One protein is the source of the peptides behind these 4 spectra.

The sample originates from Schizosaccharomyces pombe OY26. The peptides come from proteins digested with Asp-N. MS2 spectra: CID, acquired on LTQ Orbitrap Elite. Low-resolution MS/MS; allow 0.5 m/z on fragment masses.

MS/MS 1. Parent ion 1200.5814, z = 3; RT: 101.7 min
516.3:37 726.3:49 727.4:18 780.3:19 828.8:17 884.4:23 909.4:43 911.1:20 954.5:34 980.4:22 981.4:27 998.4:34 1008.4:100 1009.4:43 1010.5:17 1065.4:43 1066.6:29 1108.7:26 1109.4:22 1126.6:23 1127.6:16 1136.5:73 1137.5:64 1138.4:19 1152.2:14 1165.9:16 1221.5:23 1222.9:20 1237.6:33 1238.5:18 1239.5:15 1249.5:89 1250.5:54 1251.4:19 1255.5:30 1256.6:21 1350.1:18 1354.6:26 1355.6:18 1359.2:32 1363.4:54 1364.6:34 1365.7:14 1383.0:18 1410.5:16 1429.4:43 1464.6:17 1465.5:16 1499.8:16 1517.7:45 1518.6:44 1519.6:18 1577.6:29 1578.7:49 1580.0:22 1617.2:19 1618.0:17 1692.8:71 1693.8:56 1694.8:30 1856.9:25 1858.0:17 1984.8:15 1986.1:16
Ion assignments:
- 516.3: y4+
- 726.3: y6+
- 884.4: y8+
- 998.4: y9+
- 1126.6: y10+
- 1255.5: y11+
- 1354.6: y12+
- 1517.7: y13+
- 954.5: y16++
- 1410.5: y25++
- 780.3: b6+
- 909.4: b7+
- 1008.4: b8+
- 1065.4: b9+
- 1136.5: b10+
- 1249.5: b11+
- 1464.6: b13+
- 1692.8: b15+
- 1237.6: b21++
- 980.4: y9-H2O+
- 981.4: y9-NH3+
- 1499.8: y13-H2O+
- 1221.5: a11+
- 1350.1: b23-NH3++ or b23-H2O++
- 727.4: y6+ isotope
- 1009.4: b8+ isotope
- 1066.6: b9+ isotope
- 1127.6: y10+ isotope
- 1137.5: b10+ isotope
- 1250.5: b11+ isotope
- 1256.6: y11+ isotope
- 1355.6: y12+ isotope
- 1465.5: b13+ isotope
- 1518.6: y13+ isotope
- 1693.8: b15+ isotope
Proposed sequence: [+42.0106]-SEYTTREVGALNTLDYQVYVEKNGTPISSWH
Chance of being right: 99%

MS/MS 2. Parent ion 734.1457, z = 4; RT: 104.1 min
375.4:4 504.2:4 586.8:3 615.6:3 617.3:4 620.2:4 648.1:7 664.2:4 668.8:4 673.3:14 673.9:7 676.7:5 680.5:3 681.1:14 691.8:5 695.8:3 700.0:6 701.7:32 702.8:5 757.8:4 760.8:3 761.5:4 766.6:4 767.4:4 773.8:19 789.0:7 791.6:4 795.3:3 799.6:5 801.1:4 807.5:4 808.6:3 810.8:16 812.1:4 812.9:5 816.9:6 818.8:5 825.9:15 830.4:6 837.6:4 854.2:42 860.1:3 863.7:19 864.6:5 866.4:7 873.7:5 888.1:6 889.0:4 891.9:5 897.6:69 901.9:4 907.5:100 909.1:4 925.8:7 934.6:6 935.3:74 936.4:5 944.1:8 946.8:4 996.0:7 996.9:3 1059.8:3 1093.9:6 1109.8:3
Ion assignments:
- 810.8: y23+++
- 854.2: y24+++
- 907.5: y25+++
- 504.2: b4+
- 617.3: b5+
- 897.6: b25+++
- 935.3: b26+++
Proposed sequence: DVC[+57.0215]EIGEARGYTGQVKQVKVLGVMALL
Chance of being right: 99%

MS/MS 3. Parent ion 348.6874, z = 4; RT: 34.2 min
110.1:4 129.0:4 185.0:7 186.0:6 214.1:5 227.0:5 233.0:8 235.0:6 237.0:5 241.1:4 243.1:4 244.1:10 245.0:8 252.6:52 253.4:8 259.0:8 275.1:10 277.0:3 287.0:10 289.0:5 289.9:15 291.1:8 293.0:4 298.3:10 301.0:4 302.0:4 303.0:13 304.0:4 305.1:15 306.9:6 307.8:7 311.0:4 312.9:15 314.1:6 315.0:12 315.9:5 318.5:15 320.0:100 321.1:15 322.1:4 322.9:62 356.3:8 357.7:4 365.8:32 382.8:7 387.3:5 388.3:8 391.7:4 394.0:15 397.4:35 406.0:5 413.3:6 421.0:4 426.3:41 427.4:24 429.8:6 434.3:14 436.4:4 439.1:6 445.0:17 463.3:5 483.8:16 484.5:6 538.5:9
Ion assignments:
- 275.1: y3+
- 252.6: y5++
- 365.8: y7++
- 434.3: y8++
- 483.8: y9++
- 445.0: b8++
- 322.9: b6-H2O++ or y9+++
- 426.3: b4+ or y12+++
- 110.1: imm. H
Proposed sequence: DPNVVHPETKAKG
Chance of being right: 99%

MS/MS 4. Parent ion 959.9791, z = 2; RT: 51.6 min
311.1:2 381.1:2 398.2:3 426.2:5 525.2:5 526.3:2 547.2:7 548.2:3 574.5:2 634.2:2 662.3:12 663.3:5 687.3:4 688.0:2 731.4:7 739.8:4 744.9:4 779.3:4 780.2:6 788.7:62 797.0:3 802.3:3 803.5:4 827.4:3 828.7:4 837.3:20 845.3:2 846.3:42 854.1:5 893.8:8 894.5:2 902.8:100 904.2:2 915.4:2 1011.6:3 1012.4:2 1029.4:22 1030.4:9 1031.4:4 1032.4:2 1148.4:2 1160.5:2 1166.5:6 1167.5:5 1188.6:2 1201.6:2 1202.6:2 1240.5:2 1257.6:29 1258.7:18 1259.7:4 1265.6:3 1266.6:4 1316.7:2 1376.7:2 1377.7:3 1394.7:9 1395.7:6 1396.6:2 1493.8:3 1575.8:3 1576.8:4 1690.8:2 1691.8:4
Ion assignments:
- 802.3: y8+
- 1257.6: y12+
- 1394.7: y13+
- 1493.8: y14+
- 797.0: y15++
- 854.1: y16++
- 902.8: y17++
- 426.2: b4+
- 525.2: b5+
- 662.3: b6+
- 1188.6: b11+
- 1316.7: b12+
- 788.7: b15++
- 1690.8: b16+
- 846.3: b16++
- 1376.7: y13-H2O+
- 1377.7: y13-NH3+
- 398.2: a4+
- 526.3: b5+ isotope
- 663.3: b6+ isotope
- 1258.7: y12+ isotope
- 1395.7: y13+ isotope
Proposed sequence: DPNVVHPETKAKGDSDPL
Chance of being right: 99%

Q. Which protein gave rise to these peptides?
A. Inorganic pyrophosphatase (ppa1, P19117).

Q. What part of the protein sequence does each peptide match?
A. SEYTTREVGALNTLDYQVYVEKNGTPISSWH (2-32), DPNVVHPETKAKG (104-116), DPNVVHPETKAKGDSDPL (104-121), DVCEIGEARGYTGQVKQVKVLGVMALL (122-148).

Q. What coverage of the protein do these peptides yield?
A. The coverage comes to 76 of 289 residues, or 26%.